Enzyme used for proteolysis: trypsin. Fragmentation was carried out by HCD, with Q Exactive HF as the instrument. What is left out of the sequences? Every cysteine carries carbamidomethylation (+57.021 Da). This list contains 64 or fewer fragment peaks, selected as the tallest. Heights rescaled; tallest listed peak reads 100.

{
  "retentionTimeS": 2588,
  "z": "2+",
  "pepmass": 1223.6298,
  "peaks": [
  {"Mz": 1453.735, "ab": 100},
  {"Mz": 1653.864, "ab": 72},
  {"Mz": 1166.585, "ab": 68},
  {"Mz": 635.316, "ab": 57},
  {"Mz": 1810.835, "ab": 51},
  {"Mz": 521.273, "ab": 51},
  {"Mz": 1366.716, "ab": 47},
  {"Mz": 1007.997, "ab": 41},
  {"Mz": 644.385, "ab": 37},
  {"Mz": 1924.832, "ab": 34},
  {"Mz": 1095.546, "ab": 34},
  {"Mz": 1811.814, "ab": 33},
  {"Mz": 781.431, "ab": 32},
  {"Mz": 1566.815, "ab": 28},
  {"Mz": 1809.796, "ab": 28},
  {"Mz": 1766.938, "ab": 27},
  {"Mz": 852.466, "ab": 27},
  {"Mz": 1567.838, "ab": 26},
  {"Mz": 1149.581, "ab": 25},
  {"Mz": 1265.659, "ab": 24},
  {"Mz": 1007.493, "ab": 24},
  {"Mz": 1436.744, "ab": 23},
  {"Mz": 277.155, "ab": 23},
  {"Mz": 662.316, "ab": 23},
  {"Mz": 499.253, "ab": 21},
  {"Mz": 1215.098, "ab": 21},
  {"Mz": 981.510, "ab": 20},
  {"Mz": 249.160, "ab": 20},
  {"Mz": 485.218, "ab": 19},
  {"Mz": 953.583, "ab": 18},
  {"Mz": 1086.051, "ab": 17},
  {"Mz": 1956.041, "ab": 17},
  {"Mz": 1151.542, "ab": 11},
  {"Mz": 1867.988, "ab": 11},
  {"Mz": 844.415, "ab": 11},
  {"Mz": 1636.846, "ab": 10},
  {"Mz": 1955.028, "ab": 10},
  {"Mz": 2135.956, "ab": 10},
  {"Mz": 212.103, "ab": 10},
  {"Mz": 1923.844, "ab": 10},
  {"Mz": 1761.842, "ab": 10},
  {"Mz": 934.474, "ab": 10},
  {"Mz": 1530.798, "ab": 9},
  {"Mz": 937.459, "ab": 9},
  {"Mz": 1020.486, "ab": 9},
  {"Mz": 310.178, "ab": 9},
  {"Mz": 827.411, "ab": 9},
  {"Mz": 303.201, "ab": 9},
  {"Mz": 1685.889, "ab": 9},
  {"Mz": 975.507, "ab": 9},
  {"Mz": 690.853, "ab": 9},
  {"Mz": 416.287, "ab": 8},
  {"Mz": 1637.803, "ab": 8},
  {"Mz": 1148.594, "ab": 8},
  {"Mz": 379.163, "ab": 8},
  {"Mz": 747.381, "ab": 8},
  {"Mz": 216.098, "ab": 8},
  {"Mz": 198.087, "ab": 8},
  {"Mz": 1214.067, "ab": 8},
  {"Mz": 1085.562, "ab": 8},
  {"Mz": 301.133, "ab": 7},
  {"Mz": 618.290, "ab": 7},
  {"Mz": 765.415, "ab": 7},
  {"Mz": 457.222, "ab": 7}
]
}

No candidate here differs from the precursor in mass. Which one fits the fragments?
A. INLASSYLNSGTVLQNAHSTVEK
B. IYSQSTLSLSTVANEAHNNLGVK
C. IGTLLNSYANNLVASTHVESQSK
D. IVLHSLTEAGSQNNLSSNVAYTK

IYSQSTLSLSTVANEAHNNLGVK, candidate B. For the b and y ions, the match counts are 1 for A, 17 for B, 0 for C and 0 for D.

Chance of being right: 0.99
Peaks accounted for:
1453.735,y14
1653.864,y16
1166.585,y11
1366.716,y13
1007.997,b19-NH3++ iso1
1095.546,y10
781.431,y7
1566.815,y15
1766.938,y17
852.466,y8
1149.581,y11-NH3
1265.659,y12
1007.493,b19-NH3++
277.155,b2
662.316,b6-H2O
981.510,y9
249.160,a2
1956.041,y19 iso1
1867.988,y18
1636.846,y16-NH3
1955.028,y19
303.201,y3
975.507,b9-H2O
416.287,y4
1148.594,y11-H2O
379.163,int. YSQ
216.098,int. SQ
198.087,int. SQ-H2O
1085.562,y21++